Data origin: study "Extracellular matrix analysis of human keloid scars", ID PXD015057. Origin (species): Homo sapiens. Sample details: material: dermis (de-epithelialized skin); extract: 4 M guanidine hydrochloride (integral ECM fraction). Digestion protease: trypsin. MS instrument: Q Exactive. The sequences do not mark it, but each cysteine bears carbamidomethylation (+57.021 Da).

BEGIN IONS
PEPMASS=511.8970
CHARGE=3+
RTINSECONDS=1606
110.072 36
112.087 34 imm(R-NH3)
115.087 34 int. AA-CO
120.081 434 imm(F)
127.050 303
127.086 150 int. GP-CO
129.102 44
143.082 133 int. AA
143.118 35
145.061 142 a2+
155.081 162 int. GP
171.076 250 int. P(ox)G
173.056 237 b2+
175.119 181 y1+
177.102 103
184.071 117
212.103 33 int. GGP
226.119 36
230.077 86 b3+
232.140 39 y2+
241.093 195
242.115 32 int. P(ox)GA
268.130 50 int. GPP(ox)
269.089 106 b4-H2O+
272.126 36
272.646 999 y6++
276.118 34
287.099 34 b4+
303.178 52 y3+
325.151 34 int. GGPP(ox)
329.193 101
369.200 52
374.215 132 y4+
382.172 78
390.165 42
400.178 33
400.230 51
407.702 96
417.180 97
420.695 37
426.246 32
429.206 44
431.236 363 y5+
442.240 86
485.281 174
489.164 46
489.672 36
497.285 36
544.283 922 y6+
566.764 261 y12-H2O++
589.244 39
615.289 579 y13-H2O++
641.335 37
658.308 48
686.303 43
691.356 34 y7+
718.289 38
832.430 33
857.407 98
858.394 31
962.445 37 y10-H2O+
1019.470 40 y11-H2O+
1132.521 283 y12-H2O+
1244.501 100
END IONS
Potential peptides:
#1 GDGGPP(ox)GMTGFP(ox)GAAGR 80%
Observed mass: 1532.669 Da